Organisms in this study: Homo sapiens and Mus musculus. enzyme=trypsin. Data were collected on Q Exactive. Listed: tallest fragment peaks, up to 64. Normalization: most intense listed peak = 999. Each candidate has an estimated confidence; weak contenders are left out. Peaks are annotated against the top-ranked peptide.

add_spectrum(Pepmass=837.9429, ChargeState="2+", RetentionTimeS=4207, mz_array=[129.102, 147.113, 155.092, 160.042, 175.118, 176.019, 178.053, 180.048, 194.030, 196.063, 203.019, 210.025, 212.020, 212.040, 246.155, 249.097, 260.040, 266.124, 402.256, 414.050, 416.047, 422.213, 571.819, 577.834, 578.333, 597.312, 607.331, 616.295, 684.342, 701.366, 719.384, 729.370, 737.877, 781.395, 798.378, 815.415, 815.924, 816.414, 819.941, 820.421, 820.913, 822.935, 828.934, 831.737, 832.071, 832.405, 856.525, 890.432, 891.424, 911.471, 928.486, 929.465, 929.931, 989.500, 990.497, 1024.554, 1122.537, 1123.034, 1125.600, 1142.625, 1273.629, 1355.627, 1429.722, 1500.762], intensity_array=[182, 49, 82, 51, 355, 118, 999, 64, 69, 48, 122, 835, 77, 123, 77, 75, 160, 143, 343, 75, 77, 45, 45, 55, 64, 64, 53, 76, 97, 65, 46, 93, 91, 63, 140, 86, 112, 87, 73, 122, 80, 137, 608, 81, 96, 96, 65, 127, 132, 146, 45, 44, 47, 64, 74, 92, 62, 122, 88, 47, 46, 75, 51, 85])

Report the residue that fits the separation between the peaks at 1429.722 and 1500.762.
Difference 71.040, in line with alanine (A) (residue mass 71.037).

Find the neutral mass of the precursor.
1673.871 Da. Working: subtract the proton mass 1.00728 from the m/z, then multiply by 2.

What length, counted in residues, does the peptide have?
16 residues in total.

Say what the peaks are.
828.934 (precursor-H2O(2+)) | 175.118 (y1) | 402.256 (y3) | 911.471 (y8-NH3) | 798.378 (y7-NH3) | 684.342 (y6-NH3) | 729.370 (b8-H2O) | 1024.554 (y9-NH3) | 737.877 (y14(2+)) | 1125.600 (y10-NH3) | 816.414 (y7 M+1) | 815.415 (y7) | 1500.762 (b15) | 246.155 (y2) | 616.295 (b7-H2O) | 701.366 (y6) | 597.312 (y5-NH3) | 781.395 (y15(2+)) | 607.331 (y11(2+)) | 1429.722 (b14) | 1142.625 (y10) | 1273.629 (b13) | 928.486 (y8) | 571.819 (y10(2+))

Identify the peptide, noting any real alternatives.
LSSSSATLLNSPDRAR
Conf.: 0.99

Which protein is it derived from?
Ensconsin (MAP7, Q14244, Homo sapiens), residues 199 to 214; it is shared, with other genes numbering 1.